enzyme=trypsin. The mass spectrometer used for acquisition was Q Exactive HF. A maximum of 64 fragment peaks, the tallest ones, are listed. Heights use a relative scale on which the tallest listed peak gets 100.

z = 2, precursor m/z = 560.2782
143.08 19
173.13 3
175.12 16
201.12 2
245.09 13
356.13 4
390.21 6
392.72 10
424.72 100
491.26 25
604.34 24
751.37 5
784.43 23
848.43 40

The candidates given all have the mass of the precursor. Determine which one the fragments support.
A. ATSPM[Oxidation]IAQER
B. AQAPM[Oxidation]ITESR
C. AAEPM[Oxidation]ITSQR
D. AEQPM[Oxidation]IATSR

Chosen: C (AAEPM[Oxidation]ITSQR). Counting the matched b and y ions gives 1 for A, 1 for B, 8 for C and 1 for D.

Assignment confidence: secure, 99%
Fragment matches: y1 175.12 | y3 390.21 | y4 491.26 | y5 604.34 | y6 751.37 | y7 848.43 | y7(2+) 424.72 | b2 143.08 | y7-CH4SO 784.43 | y7-CH4SO(2+) 392.72 | int(PM[Oxidation]) 245.09